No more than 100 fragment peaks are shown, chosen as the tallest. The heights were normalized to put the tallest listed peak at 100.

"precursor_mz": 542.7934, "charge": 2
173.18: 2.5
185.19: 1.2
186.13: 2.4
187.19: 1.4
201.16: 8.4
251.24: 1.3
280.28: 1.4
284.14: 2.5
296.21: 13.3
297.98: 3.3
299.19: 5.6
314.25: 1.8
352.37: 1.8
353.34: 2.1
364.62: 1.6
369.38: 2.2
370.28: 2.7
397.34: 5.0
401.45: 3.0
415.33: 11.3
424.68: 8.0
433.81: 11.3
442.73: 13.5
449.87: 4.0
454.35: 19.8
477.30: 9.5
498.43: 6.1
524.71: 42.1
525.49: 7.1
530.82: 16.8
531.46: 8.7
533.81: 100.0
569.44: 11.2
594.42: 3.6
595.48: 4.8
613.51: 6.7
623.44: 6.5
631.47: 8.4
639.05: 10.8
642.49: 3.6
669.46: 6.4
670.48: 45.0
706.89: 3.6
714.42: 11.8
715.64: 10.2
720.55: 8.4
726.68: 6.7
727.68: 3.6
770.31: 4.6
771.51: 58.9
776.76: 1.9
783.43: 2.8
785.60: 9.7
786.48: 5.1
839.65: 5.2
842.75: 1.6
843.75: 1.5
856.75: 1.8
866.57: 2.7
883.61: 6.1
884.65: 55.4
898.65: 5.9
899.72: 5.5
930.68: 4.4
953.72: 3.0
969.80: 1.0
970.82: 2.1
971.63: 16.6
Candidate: ISLTTDPAMK(+8) (toss-up); ISITTDPAMK(+8) (toss-up)
Interpreted peaks (top candidate): a2 at 173.18; b2 at 201.16; b3-18 at 296.21; b4-18 at 397.34; b4 at 415.33; y8-18(2+) at 433.81; y8(2+) at 442.73; y4 at 454.35; b5-18 at 498.43; parent-18(2+) at 533.81; y5 at 569.44; b6-18 at 613.51; b6 at 631.47; y6 at 670.48; y7 at 771.51; y8-18 at 866.57; y8 at 884.65; b9 at 930.68; y9 at 971.63

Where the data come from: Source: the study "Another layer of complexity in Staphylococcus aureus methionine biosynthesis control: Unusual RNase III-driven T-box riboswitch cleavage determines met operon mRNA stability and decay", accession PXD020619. Source species: Staphylococcus aureus subsp. aureus str. Newman. Sample conditions: strain: Newman; material: cells; medium: chemically defined medium without methionine; treatment: methionine addition after methionine deprivation; dose: 10 mM methionine. The sample was digested using trypsin. Fragment m/z values are accurate only to about 0.5.